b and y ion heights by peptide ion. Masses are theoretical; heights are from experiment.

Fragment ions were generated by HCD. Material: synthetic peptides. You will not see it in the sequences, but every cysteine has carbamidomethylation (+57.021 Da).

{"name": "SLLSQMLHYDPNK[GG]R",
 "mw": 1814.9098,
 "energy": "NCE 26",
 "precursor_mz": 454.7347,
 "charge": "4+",
 "mz": [751.862, 201.123, 708.346, 314.680, 644.317, 628.353, 539.272, 700.337, 578.797, 501.577, 522.255, 906.443, 314.207, 531.300, 175.119, 417.257, 472.566, 1043.502],
 "intensity": [100, 55, 43, 37, 37, 28, 22, 19, 15, 14, 10, 8, 5, 5, 4, 4, 3, 3],
 "ion": ["y11 2+", "b2", "y10 2+", "y4 2+", "y9 2+", "y4", "y12 3+", "b12 2+", "y8 2+", "y11 3+", "y7 2+", "y6", "b3", "y3", "y1", "y2", "y10 3+", "y7"]}

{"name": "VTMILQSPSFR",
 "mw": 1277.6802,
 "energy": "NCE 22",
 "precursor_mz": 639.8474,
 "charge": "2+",
 "mz": [834.447, 721.363, 593.304, 445.248, 539.789, 506.272, 947.531, 332.164, 558.332, 1078.571, 201.123, 686.391, 590.313, 773.423, 175.119, 417.727, 409.219, 474.269, 1179.619, 322.187],
 "intensity": [100, 98, 82, 56, 45, 43, 34, 33, 29, 26, 25, 18, 13, 10, 6, 6, 5, 5, 3, 1],
 "ion": ["y7", "y6", "y5", "b4", "y9 2+", "y4", "y8", "b3", "b5", "y9", "b2", "b6", "y10 2+", "b7", "y1", "y7 2+", "y3", "y8 2+", "y10", "y2"]}

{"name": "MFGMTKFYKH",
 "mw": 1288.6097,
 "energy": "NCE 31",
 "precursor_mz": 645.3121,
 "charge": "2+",
 "mz": [156.077, 1011.508, 336.138, 579.792, 506.258, 279.116, 823.446, 843.389, 1006.453, 1134.547, 1158.576, 722.398, 284.172, 447.235, 594.303, 696.321, 954.487, 412.227, 568.226, 467.178, 477.747],
 "intensity": [100, 28, 24, 21, 16, 12, 12, 12, 11, 11, 9, 6, 5, 5, 5, 3, 3, 2, 2, 1, 1],
 "ion": ["y1", "y8", "b3", "y9 2+", "y8 2+", "b2", "y6", "b7", "b8", "b9", "y9", "y5", "y2", "y3", "y4", "b6", "y7", "y6 2+", "b5", "b4", "y7 2+"]}

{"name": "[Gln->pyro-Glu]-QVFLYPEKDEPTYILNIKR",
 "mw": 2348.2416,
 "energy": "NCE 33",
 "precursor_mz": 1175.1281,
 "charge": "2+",
 "mz": [358.176, 471.260, 1715.933, 1117.673, 858.470, 1246.715, 1361.742, 175.119, 745.422, 940.002, 643.425, 1489.837, 530.341, 756.509, 303.214, 634.324, 1618.880, 919.572, 416.298, 1103.541, 1232.583, 1878.996, 809.944, 1020.620, 797.377, 996.544],
 "intensity": [100, 62, 59, 53, 45, 28, 26, 23, 15, 14, 12, 12, 8, 8, 7, 6, 6, 5, 4, 4, 4, 4, 3, 3, 1, 1],
 "ion": ["b3", "b4", "y14", "y9", "y14 2+", "y10", "y11", "y1", "y12 2+", "y15 2+", "y5", "y12", "y4", "y6", "y2", "b5", "y13", "y7", "y3", "b9", "b10", "y15", "y13 2+", "y8", "b13 2+", "y16 2+"]}

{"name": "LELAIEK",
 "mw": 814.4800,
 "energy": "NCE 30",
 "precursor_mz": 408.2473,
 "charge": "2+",
 "mz": [573.361, 243.134, 702.403, 276.155, 460.277, 389.239, 147.113, 427.255, 356.218],
 "intensity": [100, 63, 61, 38, 34, 28, 24, 14, 5],
 "ion": ["y5", "b2", "y6", "y2", "y4", "y3", "y1", "b4", "b3"]}

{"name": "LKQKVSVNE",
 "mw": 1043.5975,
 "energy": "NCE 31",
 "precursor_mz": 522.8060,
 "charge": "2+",
 "mz": [803.426, 466.264, 262.103, 242.186, 783.509, 449.279, 675.367, 370.245, 148.060, 897.552, 392.258, 498.340, 684.440, 448.204, 597.408, 931.521],
 "intensity": [100, 77, 74, 51, 34, 30, 29, 26, 24, 10, 9, 9, 9, 8, 8, 8],
 "ion": ["y7", "y8 2+", "y2", "b2", "b7", "b8 2+", "y6", "b3", "y1", "b8", "b7 2+", "b4", "b6", "y4", "b5", "y8"]}

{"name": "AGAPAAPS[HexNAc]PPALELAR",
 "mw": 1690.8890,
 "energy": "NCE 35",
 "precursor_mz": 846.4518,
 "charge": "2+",
 "mz": [433.758, 368.193, 1253.674, 866.509, 439.230, 297.156, 769.457, 359.240, 175.119, 1324.711, 200.103],
 "intensity": [100, 81, 79, 64, 52, 42, 22, 20, 17, 15, 12],
 "ion": ["y8 2+", "b5", "y10", "y8", "b6", "b4", "y7", "y3", "y1", "y11", "b3"]}

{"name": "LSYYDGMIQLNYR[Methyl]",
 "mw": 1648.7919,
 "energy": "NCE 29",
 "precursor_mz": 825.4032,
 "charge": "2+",
 "mz": [1123.556, 1008.530, 707.383, 820.468, 1286.620, 579.325, 466.241, 951.508, 364.187, 352.198, 1449.683, 201.123, 189.135, 642.277],
 "intensity": [100, 92, 83, 77, 63, 27, 23, 21, 16, 13, 13, 12, 6, 6],
 "ion": ["y9", "y8", "y5", "y6", "y10", "y4", "y3", "y7", "b3", "y2", "y11", "b2", "y1", "b5"]}